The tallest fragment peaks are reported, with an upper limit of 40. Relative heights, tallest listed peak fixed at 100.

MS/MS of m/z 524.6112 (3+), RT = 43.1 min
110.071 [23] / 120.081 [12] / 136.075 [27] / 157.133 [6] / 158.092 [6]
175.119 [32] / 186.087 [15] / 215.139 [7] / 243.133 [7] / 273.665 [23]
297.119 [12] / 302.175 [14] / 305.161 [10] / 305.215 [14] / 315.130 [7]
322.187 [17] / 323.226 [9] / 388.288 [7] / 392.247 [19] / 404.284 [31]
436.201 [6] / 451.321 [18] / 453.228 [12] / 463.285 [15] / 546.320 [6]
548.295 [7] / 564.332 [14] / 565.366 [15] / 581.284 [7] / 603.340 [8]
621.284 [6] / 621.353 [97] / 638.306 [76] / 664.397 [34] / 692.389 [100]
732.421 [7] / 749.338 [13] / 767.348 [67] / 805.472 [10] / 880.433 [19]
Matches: {"(tmtpro)-SATGALEGQMFR": "very high, 99%"}
PTMs: a TMTpro tag on the N-terminus; Precursor error: +1.2 ppm; Matched intensity: 78%; Bonds covered: 11 of 11; Neutral mass: 1570.812 Da; Specificity: one end was not made by the enzyme; Order taken from the database: none
Annotated peaks:
  692.389 b5+
  621.353 b4+
  638.306 y5+
  767.348 y6+
  664.397 a5+
  175.119 y1+
  880.433 y7+
  392.247 b1+
  322.187 y2+
  186.087 int(GQ)
  463.285 b2+
  564.332 b3+
  305.215 tag ion
  749.338 y6-H2O+
  120.081 F immonium
  453.228 y3+
  297.119 int(EGQ-H2O)
  305.161 y2-NH3+
  805.472 b6+
  603.340 b4-H2O+
  581.284 y4+
  315.130 int(EGQ)
  243.133 int(LE)
  215.139 int(LE-CO)
  158.092 y1-NH3+
  436.201 y3-NH3+
  621.284 y5-NH3+
  546.320 b3-H2O+

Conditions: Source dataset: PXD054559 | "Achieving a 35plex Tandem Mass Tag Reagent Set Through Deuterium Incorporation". The sample derives from Homo sapiens. Recorded for this sample: material: cells. The peptides result from digestion with trypsin. Fragmentation mode: HCD.